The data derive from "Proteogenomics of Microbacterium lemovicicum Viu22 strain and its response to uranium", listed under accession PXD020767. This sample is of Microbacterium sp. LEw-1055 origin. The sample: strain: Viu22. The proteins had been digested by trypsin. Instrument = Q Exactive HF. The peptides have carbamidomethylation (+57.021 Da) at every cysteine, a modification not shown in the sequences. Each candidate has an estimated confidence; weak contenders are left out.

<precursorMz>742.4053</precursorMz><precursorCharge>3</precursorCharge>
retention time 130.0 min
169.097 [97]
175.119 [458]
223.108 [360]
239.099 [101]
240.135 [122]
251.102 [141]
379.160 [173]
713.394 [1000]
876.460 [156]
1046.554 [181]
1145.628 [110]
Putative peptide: SYQIAQYLIVGLYPAALADR
Confidence in the match: strong
Also possible: none
Calculated mass: 2224.1892 Da
Mass error: +2.2 ppm
Share of listed intensity explained: 97%
Cleavages seen: 7 of 19
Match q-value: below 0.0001
Measured neutral mass: 2224.194 Da
Annotated peaks:
- 175.119: y1
- 713.394: y7
- 876.460: y8
- 1046.554: y10
- 1145.628: y11
- 251.102: b2
- 379.160: b3
- 223.108: a2
- 169.097: internal PA
- 240.135: internal PAA